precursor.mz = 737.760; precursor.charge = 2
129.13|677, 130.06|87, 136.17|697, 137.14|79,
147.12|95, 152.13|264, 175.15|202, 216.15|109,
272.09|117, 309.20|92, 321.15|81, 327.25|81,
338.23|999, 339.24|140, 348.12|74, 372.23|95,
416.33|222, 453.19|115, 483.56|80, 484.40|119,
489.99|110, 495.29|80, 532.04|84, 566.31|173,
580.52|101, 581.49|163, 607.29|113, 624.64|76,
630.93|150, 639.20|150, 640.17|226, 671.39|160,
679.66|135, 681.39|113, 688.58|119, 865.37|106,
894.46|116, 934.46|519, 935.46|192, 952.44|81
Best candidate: ES(+79.97)KSS(+79.97)DDIDYR (confidence 0.55) / ESKS(+79.97)S(+79.97)DDIDYR (confidence 0.20) / ES(+79.97)KS(+79.97)SDDIDYR (confidence 0.20)
The fragments leave the site open.
From protein: DmX-like protein 2 (Dmxl2, Q8BPN8)
Protein positions: 2704-2714
Ion assignments (first sequence):
- 338.23: y2+
- 136.17: Imm-Y
- 175.15: y1+
- 566.31: y4+
- 453.19: y3+
- 681.39: y5+
- 865.37: y7-H3PO4+
- 327.25: b3-H3PO4+
- 321.15: y2-NH3+
- 952.44: y8-H3PO4+
- 495.29: b4-NH3+
- 624.64: y10-H3PO4++

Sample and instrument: Taxon: Mus musculus. Tandem mass spectra were obtained on Orbitrap Fusion Lumos. Fragment masses are of low resolution, good to about 0.5 m/z.